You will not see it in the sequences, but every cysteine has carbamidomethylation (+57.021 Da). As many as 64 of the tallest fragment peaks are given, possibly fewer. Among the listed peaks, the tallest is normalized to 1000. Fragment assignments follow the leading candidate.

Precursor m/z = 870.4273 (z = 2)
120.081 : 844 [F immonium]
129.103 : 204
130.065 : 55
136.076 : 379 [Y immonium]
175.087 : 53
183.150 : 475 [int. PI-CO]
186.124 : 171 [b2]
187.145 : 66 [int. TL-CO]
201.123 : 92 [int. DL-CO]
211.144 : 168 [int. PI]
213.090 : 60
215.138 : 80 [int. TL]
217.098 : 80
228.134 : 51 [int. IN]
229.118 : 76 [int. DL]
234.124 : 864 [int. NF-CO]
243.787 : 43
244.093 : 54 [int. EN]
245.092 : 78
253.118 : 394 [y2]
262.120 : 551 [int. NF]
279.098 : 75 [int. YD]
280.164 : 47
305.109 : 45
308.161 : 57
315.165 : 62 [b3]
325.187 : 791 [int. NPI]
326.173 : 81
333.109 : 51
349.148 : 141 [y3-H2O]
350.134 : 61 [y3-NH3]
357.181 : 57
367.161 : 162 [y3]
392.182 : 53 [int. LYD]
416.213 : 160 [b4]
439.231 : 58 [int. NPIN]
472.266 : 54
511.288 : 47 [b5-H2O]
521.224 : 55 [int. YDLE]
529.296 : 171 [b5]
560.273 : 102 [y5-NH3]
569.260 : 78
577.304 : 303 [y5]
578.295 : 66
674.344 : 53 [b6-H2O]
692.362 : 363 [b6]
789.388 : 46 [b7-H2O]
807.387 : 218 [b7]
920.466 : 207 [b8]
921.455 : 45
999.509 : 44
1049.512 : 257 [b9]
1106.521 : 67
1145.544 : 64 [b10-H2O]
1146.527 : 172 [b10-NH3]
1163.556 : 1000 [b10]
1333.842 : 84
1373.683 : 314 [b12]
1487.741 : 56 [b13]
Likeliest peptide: GKETLYDLENPINFS
Confidence in the match: almost certain, 99%
PTMs: none; Elemental formula: C78H118N18O27; Monoisotopic mass: 1738.8414 Da; Precursor error: -0.8 ppm; Explained intensity: 87%; Backbone bonds with an ion: 11 of 14; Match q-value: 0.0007; Source protein: Serine hydroxymethyltransferase (BJF96_g4155, A0A2J8F664); Residues: 276-290; Specificity: one end was not made by the enzyme

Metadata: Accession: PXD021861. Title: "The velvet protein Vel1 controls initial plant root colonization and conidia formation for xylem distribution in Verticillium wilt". Biological source: Verticillium dahliae JR2. Recorded for this sample: strain: JR2; material: mycelium; medium: potato dextrose medium; time: 72 h growth; extract: GFP-Trap affinity pull-down. The enzyme used for digestion was trypsin. Recorded on Q Exactive HF. These are deconvoluted peaks, so an ion of higher charge, the precursor included, can appear at its 1+ m/z.